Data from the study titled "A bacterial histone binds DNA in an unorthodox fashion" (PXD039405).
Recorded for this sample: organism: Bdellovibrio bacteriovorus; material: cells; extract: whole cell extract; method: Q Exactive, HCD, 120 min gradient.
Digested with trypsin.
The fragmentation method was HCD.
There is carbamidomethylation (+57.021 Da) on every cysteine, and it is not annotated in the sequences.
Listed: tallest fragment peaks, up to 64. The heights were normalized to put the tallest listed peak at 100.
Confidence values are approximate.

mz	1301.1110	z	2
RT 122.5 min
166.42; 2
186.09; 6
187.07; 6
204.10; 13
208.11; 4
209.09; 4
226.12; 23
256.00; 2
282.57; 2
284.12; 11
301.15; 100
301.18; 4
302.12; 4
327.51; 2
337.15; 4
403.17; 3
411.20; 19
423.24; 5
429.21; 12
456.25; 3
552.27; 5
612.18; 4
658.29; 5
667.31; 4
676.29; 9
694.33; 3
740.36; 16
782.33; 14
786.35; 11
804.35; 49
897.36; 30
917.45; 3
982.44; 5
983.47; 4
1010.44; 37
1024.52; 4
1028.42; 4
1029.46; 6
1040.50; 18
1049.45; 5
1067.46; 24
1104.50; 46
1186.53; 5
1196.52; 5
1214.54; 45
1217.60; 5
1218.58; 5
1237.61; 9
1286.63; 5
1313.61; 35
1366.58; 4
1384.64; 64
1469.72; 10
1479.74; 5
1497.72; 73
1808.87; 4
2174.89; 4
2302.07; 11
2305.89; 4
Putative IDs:
  VSVHEDDDIGFVALPGM(ox)TSSVQPQG [99%]
Formula: C111H173N29O41S | Monoisotopic mass: 2600.2064 Da | Precursor error: +0.4 ppm | Explained intensity: 79% | From protein: DNA-directed RNA polymerase subunit beta' (rpoC, Q6MJ10) | Observed mass: 2600.207 Da | Stretches of unproven order: V1-H4, P15-V21, Q24-G25
Assignments: {"y2-H2O+": 186.09, "y2-NH3+": 187.07, "y2+": 204.10, "int QP": 226.12, "y3-NH3+": 284.12, "y3+": 301.15, "int PGM(ox)": 302.12, "int PGM(ox)T": 403.17, "y4-H2O+": 411.20, "b4+": 423.24, "y4+": 429.21, "b5+": 552.27, "b6+": 667.31, "b14-H2O++": 740.36, "b7+": 782.33, "y8-NH3+": 786.35, "b8+": 897.36, "a9+": 982.44, "b9+": 1010.44, "y11-CH4SO+": 1040.50, "b10-H2O+": 1049.45, "b10+": 1067.46, "y11+": 1104.50, "a11+": 1186.53, "b11-H2O+": 1196.52, "b11+": 1214.54, "y12+": 1217.60, "b12+": 1313.61, "b13+": 1384.64, "b14-H2O+": 1479.74, "b14+": 1497.72}